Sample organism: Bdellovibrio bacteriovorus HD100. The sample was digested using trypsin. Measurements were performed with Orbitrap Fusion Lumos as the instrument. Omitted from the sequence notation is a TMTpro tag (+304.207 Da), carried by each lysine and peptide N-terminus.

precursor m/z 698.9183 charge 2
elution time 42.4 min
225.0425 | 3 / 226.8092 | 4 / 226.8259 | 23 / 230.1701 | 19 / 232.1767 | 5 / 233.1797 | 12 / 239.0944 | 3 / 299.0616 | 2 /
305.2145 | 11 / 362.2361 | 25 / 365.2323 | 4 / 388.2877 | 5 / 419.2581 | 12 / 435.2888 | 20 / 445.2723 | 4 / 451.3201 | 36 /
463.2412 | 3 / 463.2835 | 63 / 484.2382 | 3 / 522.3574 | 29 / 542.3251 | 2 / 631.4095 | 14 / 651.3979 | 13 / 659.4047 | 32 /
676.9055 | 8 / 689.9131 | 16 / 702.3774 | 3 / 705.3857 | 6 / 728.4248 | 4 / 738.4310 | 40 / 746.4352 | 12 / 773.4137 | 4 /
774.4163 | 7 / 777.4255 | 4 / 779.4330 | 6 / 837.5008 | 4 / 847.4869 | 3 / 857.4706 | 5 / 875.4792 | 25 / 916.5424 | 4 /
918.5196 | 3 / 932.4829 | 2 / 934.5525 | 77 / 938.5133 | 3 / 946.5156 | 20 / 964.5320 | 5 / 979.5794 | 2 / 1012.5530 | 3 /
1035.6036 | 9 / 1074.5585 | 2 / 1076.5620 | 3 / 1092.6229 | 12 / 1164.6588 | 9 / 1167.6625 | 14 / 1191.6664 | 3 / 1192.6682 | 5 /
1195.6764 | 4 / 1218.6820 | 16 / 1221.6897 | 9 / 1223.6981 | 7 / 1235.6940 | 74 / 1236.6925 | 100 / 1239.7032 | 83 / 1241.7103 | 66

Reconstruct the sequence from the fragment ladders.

The precursor appears at m/z 698.9183 with charge 2+; its neutral mass is 1395.822 Da.

y series, C-terminal end first, starting from the mass of water plus a proton (19.018):
y1 451.3201: +432.3023 = K(+304.21)
y2 522.3574: +71.0373 = A
y3 651.3979: +129.0405 = E
y4 738.4310: +87.0331 = S
y5 837.5008: +99.0698 = V
y6 934.5525: +97.0517 = P
y7 1035.6036: +101.0511 = T
From the last y ion up to MH+: 361.23 = G with the terminal +304.21

Start at 1.007 (a proton) and follow the b series from the N-terminus:
b1 362.2361: +361.2288 = G with the terminal +304.21
b2 463.2835: +101.0474 = T
b4 659.4047: +196.1212 = a gap (could be P + V, in either order)
b5 746.4352: +87.0305 = S
b6 875.4792: +129.0440 = E
b7 946.5156: +71.0364 = A
The gap from the last b ion to the whole peptide (MH+, less water) is 432.30, which corresponds to K(+304.21)

We match the spectrum to GTPVSEAK, calculated mass 1395.822 Da.

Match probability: 0.99
Assignments: intact tag (305.2145) | b1 (362.2361) | y5++ (419.2581) | a2 (435.2888) | b2-H2O (445.2723) | y1 (451.3201) | b2 (463.2835) | PVSEA internal (484.2382) | y2 (522.3574) | b3-H2O (542.3251) | a4 (631.4095) | y3 (651.3979) | b4 (659.4047) | precursor-H2O++ (689.9131) | b5-H2O (728.4248) | y4 (738.4310) | b5 (746.4352) | y5 (837.5008) | a6 (847.4869) | b6-H2O (857.4706) | b6 (875.4792) | y6-H2O (916.5424) | a7 (918.5196) | y6 (934.5525) | b7 (946.5156) | y7 (1035.6036)